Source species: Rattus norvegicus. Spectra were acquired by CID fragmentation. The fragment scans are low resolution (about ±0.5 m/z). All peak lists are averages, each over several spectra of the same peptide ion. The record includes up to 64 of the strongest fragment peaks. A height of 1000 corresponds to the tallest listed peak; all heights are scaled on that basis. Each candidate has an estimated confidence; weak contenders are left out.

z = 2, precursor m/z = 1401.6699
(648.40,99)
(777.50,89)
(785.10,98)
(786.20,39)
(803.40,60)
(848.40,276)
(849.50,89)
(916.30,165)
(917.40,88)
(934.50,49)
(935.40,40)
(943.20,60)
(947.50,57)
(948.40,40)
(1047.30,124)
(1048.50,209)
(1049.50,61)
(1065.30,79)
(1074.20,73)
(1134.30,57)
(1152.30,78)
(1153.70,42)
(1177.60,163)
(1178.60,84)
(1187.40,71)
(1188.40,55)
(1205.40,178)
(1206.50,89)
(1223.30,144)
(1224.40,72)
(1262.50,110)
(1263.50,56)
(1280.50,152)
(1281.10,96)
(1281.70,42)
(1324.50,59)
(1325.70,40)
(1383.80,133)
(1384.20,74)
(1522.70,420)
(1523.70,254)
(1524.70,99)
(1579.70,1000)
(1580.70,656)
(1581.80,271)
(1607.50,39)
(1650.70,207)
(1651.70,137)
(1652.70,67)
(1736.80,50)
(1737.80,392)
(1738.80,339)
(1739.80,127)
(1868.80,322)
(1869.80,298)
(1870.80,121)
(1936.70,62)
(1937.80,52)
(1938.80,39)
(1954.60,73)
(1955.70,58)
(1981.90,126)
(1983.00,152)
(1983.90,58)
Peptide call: ELQEGTYIMSAGPTFETVAESC(+57.02)LLR, confident, 99%
Formula: C121H192N30O42S2; Explained intensity: 75%; Source protein: Purine nucleoside phosphorylase (Pnp, P85973); Protein's organism: Rattus norvegicus
Assigned peaks: 648.40 is y5; 777.50 is y6 +E; 848.40 is y7 +A; 947.50 is y8 +V; 1048.50 is y9 +T; 1177.60 is y10 +E; 1324.50 is y11 +F; 1522.70 is y13 +PT; 1579.70 is y14 +G; 1650.70 is y15 +A; 1737.80 is y16 +S; 1868.80 is y17 +M; 1981.90 is y18 +I; 1281.10 is y23++; 934.50 is b8; 1065.30 is b9 +M; 1280.50 is b12 +SAG; 803.40 is b7-H2O; 916.30 is b8-H2O; 1047.30 is b9-H2O; 1134.30 is b10-H2O; 1205.40 is b11-H2O; 1262.50 is b12-H2O; 1736.80 is b16-H2O; 1936.70 is b18-H2O; 849.50 is y7 iso1; 948.40 is y8 iso1; 1049.50 is y9 iso1; 1178.60 is y10 iso1; 1325.70 is y11 iso1; 1523.70 is y13 iso1; 1580.70 is y14 iso1; 1651.70 is y15 iso1; 1738.80 is y16 iso1; 1869.80 is y17 iso1; 1983.00 is y18 iso1